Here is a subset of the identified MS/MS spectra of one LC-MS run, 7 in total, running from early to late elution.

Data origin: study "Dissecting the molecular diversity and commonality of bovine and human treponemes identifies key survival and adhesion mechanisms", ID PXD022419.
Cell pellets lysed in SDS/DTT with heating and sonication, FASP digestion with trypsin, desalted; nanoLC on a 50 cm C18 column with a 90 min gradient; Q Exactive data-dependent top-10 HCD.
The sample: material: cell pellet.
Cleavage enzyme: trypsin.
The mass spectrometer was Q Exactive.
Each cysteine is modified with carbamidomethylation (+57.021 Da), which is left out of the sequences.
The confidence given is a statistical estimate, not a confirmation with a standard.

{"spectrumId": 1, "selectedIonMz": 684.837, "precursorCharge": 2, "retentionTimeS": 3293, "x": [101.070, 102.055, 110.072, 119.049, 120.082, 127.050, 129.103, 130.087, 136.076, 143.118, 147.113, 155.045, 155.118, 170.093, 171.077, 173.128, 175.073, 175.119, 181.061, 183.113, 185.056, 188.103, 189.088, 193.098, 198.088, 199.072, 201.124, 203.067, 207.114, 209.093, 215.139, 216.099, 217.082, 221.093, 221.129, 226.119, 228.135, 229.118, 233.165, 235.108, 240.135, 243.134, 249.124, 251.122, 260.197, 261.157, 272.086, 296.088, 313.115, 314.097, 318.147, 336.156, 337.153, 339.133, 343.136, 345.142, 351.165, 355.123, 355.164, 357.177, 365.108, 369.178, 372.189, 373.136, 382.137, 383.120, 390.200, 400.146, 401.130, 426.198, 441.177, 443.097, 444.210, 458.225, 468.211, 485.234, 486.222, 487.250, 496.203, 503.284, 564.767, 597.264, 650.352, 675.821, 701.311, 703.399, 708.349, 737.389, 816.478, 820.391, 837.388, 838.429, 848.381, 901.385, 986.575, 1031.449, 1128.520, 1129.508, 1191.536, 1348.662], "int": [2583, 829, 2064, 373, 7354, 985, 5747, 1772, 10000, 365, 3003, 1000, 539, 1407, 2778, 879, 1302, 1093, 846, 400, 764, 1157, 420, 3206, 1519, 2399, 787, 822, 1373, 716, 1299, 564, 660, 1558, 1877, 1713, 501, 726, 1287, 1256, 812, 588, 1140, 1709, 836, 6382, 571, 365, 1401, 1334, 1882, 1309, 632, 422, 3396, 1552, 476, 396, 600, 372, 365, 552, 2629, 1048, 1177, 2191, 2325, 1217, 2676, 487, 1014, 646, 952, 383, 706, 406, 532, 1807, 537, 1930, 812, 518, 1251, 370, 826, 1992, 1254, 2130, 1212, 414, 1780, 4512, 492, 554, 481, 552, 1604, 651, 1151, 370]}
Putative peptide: QSDSITSFLENK
Confidence in the match: 99%
Modifications: none | Elemental formula: C58H93N15O23 | Stretches of unproven order: Q1-S2, D3-I5
Fragment annotation: 101.070 = a_1, 102.055 = imm(E), 120.082 = imm(F), 129.103 = y_1-H2O, 130.087 = y_1-NH3, 147.113 = y_1, 188.103 = a_2, 198.088 = b_2-H2O, 199.072 = b_2-NH3, 216.099 = b_2, 261.157 = y_2, 313.115 = b_3-H2O, 314.097 = b_3-NH3, 318.147 = int(TSF-H2O), 336.156 = int(TSF), 357.177 = int(LEN), 372.189 = y_3-H2O, 390.200 = y_3, 400.146 = b_4-H2O, 401.130 = b_4-NH3, 503.284 = y_4, 650.352 = y_5, 675.821 = parent-H2O++, 701.311 = b_7-H2O, 737.389 = y_6, 838.429 = y_7, 848.381 = b_8-H2O

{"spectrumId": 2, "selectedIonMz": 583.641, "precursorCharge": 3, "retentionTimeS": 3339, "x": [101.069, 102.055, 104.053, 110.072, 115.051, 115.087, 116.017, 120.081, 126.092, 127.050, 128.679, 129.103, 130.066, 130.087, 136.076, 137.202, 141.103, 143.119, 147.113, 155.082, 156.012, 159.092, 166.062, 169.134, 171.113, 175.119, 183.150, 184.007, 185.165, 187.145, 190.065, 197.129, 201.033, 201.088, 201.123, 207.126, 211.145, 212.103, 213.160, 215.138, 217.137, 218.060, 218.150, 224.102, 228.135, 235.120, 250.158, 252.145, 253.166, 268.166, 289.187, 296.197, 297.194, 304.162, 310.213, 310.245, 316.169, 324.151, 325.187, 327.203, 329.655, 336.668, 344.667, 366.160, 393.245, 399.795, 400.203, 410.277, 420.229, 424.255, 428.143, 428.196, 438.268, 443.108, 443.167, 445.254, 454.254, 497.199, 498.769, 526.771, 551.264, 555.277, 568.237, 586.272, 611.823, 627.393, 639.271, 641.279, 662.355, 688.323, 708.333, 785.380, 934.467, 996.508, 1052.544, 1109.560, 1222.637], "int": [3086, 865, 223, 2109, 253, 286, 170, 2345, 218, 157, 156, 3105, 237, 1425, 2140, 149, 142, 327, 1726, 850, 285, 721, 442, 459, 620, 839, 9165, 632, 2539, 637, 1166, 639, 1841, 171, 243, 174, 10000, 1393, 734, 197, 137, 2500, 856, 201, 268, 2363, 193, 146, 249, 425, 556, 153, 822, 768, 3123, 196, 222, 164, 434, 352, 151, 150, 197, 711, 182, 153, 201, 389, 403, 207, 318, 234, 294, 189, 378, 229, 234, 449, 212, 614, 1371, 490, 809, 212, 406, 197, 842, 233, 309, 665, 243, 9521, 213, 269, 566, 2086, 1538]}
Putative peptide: GCPLVLGGPLPHMMAAK
Confidence in the match: 99%
Modifications: only the fixed ones | Elemental formula: C77H129N21O19S3 | Stretches of unproven order: G1-C2, P3-L4, G8-L10
Fragment annotation: 104.053 = imm(M), 110.072 = imm(H), 129.103 = y_1-H2O, 130.087 = y_1-NH3, 147.113 = y_1, 190.065 = a_2, 201.123 = y_2-NH3, 212.103 = int(GGP), 218.060 = b_2, 218.150 = y_2, 228.135 = int(LGG), 268.166 = int(GPL), 289.187 = y_3, 310.213 = int(PLV), 325.187 = int(LGGP), 327.203 = int(VLGG), 344.667 = y_6++, 366.160 = int(PHM), 400.203 = a_4, 420.229 = y_4, 428.196 = b_4, 445.254 = int(PLPH), 497.199 = int(PHMM), 526.771 = y_10++, 551.264 = y_5, 555.277 = y_11++, 568.237 = int(PHMMA), 611.823 = y_12++, 639.271 = int(PHMMAA), 688.323 = y_6, 785.380 = y_7, 1052.544 = y_10, 1109.560 = y_11, 1222.637 = y_12

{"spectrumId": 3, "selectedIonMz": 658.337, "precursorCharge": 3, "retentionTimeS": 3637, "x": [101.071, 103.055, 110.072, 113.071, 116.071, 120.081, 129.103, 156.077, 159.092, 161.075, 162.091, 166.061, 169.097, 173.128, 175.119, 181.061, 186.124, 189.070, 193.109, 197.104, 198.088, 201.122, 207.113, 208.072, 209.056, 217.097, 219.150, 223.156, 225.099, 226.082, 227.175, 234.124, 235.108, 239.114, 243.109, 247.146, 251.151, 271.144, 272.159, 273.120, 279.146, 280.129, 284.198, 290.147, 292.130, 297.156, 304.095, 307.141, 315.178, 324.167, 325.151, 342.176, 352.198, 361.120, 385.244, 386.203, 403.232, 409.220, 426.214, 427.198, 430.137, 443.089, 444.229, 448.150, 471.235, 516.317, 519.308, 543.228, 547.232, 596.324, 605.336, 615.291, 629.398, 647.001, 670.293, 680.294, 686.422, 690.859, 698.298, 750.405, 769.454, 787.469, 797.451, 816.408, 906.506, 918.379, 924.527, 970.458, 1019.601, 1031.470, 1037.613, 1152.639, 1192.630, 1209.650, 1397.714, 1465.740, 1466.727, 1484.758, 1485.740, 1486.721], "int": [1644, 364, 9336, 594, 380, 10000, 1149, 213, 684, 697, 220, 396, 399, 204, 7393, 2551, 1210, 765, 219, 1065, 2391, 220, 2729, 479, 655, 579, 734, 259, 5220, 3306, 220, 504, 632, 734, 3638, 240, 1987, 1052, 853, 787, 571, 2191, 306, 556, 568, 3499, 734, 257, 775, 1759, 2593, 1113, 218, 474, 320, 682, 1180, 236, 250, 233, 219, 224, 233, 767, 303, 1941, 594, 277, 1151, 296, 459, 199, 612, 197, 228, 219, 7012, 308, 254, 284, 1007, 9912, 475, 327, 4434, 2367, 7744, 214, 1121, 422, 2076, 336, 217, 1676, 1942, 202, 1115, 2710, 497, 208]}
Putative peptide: QNVFSGMGDLHTGIILDR
Confidence in the match: 99%
Modifications: none | Elemental formula: C85H137N25O27S | Stretches of unproven order: Q1-N2, G6-M7
Fragment annotation: 101.071 = a_1, 110.072 = imm(H), 120.081 = imm(F), 161.075 = int(GM-CO), 175.119 = y_1, 189.070 = int(GM), 207.113 = int(FS-CO), 217.097 = int(FS-H2O), 219.150 = int(VF-CO), 223.156 = int(LH-CO), 225.099 = b_2-H2O, 226.082 = b_2-NH3, 227.175 = int(II), 235.108 = int(FS), 239.114 = int(HT), 243.109 = b_2, 247.146 = int(VF), 251.151 = int(LH), 272.159 = int(TGI), 273.120 = y_2-NH3, 284.198 = int(GII), 290.147 = y_2, 292.130 = int(FSG), 304.095 = int(MGD), 324.167 = b_3-H2O, 325.151 = b_3-NH3, 342.176 = b_3, 352.198 = int(LHT), 361.120 = int(GMGD), 385.244 = int(TGII), 386.203 = y_3-NH3, 403.232 = y_3, 409.220 = int(LHTG), 471.235 = b_4-H2O, 516.317 = y_4, 519.308 = y_9++, 596.324 = y_11-H2O++, 605.336 = y_11++, 615.291 = b_6-H2O, 629.398 = y_5, 686.422 = y_6, 690.859 = y_13-NH3++, 769.454 = y_7-H2O, 787.469 = y_7, 816.408 = y_15++, 918.379 = b_9-H2O, 924.527 = y_8, 1019.601 = y_9-H2O, 1031.470 = b_10-H2O, 1037.613 = y_9, 1152.639 = y_10, 1192.630 = y_11-NH3, 1209.650 = y_11, 1397.714 = y_13, 1484.758 = y_14

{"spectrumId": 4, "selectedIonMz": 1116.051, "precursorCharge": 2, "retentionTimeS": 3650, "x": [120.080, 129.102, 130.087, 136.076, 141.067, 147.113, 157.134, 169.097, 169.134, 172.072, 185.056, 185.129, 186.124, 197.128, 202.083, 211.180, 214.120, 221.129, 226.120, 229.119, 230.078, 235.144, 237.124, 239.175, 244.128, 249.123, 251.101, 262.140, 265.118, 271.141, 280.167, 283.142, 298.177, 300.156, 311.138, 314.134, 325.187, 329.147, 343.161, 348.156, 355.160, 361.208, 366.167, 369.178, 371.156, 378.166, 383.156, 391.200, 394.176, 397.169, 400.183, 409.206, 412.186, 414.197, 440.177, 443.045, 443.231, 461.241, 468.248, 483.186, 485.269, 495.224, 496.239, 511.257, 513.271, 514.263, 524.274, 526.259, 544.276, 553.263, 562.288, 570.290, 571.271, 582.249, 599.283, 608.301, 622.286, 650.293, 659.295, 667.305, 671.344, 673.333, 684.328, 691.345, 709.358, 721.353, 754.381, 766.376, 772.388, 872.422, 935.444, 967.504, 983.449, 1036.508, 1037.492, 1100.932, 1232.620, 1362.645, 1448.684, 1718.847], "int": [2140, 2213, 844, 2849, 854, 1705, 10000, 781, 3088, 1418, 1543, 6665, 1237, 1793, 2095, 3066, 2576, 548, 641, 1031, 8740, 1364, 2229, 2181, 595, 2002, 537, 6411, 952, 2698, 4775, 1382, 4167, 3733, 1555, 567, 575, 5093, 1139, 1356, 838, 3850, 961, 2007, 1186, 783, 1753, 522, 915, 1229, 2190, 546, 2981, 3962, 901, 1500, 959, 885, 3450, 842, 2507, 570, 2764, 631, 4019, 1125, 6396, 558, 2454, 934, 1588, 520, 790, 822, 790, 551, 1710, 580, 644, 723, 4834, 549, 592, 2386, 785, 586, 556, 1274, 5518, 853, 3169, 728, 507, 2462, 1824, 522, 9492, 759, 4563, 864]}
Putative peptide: AIDNVGNVSEPVTYTFYVDK
Confidence in the match: 99%
Modifications: none | Elemental formula: C101H151N23O34 | Stretches of unproven order: A1-I2, S9-E10, P11-V12
Fragment annotation: 120.080 = imm(F), 129.102 = y_1-H2O, 130.087 = y_1-NH3, 136.076 = imm(Y), 147.113 = y_1, 157.134 = a_2, 169.134 = int(PV-CO), 172.072 = int(GN), 185.129 = b_2, 186.124 = int(NV-CO), 197.128 = int(PV), 202.083 = int(DN-CO), 214.120 = int(NV), 221.129 = int(TF-CO), 229.119 = int(ID), 230.078 = int(DN), 237.124 = int(TY-CO), 244.128 = y_2-H2O, 249.123 = int(TF), 262.140 = y_2, 265.118 = int(TY), 271.141 = int(NVG), 280.167 = int(PVT-H2O), 283.142 = int(FY-CO), 298.177 = int(PVT), 300.156 = b_3, 311.138 = int(FY), 314.134 = int(SEP), 329.147 = int(DNV), 343.161 = int(IDN), 348.156 = int(TYT-H2O), 361.208 = y_3, 366.167 = int(TYT), 378.166 = int(YVD), 394.176 = int(YTF-H2O), 397.169 = b_4-NH3, 412.186 = int(YTF), 414.197 = b_4, 461.241 = int(PVTY), 496.239 = b_5-NH3, 511.257 = int(TFYV), 513.271 = b_5, 524.274 = y_4, 553.263 = b_6-NH3, 562.288 = int(PVTYT), 570.290 = b_6, 608.301 = y_10-NH3++, 667.305 = b_7-NH3, 671.344 = y_5, 684.328 = b_7, 709.358 = int(PVTYTF), 754.381 = y_6-H2O, 766.376 = b_8-NH3, 772.388 = y_6, 935.444 = y_7, 1036.508 = y_8, 1232.620 = y_10, 1448.684 = y_12, 1718.847 = y_15

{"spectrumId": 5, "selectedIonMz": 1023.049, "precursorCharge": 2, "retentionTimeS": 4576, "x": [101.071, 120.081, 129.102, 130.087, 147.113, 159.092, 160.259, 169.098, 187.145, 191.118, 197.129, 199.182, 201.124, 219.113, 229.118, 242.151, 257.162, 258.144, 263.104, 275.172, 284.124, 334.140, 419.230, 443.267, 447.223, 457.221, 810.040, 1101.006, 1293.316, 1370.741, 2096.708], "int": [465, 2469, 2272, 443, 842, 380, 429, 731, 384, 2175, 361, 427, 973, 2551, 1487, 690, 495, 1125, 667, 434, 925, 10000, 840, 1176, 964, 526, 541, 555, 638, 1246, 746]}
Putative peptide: AFDLIDPALKEIDESLQK
Confidence in the match: 90%
Modifications: none | Elemental formula: C92H149N21O31 | Stretches of unproven order: A1-F2, I5-D6, P7-L16
Fragment annotation: 101.071 = imm(Q), 120.081 = imm(F), 129.102 = y_1-H2O, 130.087 = y_1-NH3, 147.113 = y_1, 169.098 = int(PA), 191.118 = a_2, 201.124 = int(SL), 219.113 = b_2, 229.118 = int(DL), 242.151 = int(LQ), 257.162 = y_2-H2O, 258.144 = y_2-NH3, 263.104 = int(FD), 275.172 = y_2, 284.124 = int(DPA), 334.140 = b_3, 419.230 = a_4, 447.223 = b_4, 1370.741 = y_12

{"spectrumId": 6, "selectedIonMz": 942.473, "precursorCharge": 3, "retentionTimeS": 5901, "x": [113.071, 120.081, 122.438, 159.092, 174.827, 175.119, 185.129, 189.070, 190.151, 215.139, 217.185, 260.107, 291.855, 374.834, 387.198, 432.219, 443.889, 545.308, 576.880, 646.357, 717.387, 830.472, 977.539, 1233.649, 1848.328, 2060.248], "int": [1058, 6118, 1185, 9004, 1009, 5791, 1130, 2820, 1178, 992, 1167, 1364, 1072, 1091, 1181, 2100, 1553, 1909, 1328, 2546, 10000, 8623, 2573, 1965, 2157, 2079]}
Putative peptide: GMAWLDTGTFNGLLDAANFIATIQER
Confidence in the match: 90%
Modifications: none | Elemental formula: C126H193N33O39S | Stretches of unproven order: G1-M2, W4-D15, A16-N18, Q24-E25
Fragment annotation: 120.081 = imm(F), 159.092 = imm(W), 175.119 = y_1, 185.129 = int(IA), 189.070 = b_2, 215.139 = int(TI), 260.107 = b_3, 432.219 = y_3, 545.308 = y_4, 646.357 = y_5, 717.387 = y_6, 830.472 = y_7, 977.539 = y_8, 1233.649 = y_11

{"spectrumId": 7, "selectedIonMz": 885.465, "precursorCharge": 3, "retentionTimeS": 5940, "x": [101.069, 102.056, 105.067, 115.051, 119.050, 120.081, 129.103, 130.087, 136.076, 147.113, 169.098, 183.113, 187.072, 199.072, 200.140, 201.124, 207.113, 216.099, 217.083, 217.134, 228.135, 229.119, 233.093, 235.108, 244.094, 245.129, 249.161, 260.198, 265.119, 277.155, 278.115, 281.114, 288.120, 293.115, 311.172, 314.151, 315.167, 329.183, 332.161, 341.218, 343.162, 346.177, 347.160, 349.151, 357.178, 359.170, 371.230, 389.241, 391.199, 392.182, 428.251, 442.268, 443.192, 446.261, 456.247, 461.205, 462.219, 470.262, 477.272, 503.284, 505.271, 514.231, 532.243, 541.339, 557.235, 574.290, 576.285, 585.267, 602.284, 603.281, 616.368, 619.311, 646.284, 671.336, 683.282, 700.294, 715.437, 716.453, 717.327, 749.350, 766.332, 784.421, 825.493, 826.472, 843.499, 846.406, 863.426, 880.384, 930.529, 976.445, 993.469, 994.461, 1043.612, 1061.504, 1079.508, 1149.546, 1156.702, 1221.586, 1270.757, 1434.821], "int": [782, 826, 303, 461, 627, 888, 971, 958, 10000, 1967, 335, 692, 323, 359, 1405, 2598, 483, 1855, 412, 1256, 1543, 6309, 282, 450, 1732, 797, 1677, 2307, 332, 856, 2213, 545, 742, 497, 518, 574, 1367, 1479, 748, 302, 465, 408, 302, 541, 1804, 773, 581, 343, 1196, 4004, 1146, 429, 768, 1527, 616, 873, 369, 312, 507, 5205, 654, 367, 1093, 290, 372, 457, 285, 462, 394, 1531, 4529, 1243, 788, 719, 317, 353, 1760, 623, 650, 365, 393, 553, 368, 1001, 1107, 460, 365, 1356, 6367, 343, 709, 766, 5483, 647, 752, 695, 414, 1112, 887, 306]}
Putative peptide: VEYINPFSEAAYNILSQVLGGEIK
Confidence in the match: 99%
Modifications: none | Elemental formula: C122H188N28O38 | Stretches of unproven order: V1-E2, P6-F7, S8-E9, Y12-N13
Fragment annotation: 102.056 = imm(E), 115.051 = int(GG), 120.081 = imm(F), 129.103 = y_1-H2O, 130.087 = y_1-NH3, 136.076 = imm(Y), 147.113 = y_1, 187.072 = int(GE), 199.072 = int(SE-H2O), 200.140 = int(IN-CO), 201.124 = a_2, 207.113 = int(FS-CO), 216.099 = int(SQ), 217.083 = int(SE), 217.134 = int(PF-CO), 228.135 = int(IN), 229.119 = b_2, 235.108 = int(FS), 244.094 = int(GGE), 245.129 = int(PF), 249.161 = int(YI-CO), 260.198 = y_2, 265.119 = int(EY-CO), 277.155 = int(YI), 278.115 = int(YN), 288.120 = int(SEA), 293.115 = int(EY), 311.172 = int(LSQ-H2O), 314.151 = int(PFS-H2O), 315.167 = int(SQV), 329.183 = int(LSQ), 332.161 = int(PFS), 341.218 = int(NIL), 349.151 = int(AYN), 357.178 = int(LGGE), 359.170 = int(NPF), 371.230 = y_3-H2O, 389.241 = y_3, 391.199 = int(YIN), 392.182 = b_3, 428.251 = y_4-H2O, 442.268 = int(ILSQ), 446.261 = y_4, 461.205 = int(PFSE), 477.272 = a_4, 503.284 = y_5, 505.271 = b_4, 532.243 = int(PFSEA), 602.284 = b_5-NH3, 603.281 = int(PFSEAA), 616.368 = y_6, 619.311 = b_5, 715.437 = y_7, 825.493 = y_8-H2O, 826.472 = y_8-NH3, 843.499 = y_8, 846.406 = b_7-NH3, 863.426 = b_7, 930.529 = y_9, 1043.612 = y_10, 1061.504 = b_9-H2O, 1079.508 = b_9, 1156.702 = y_11, 1221.586 = b_11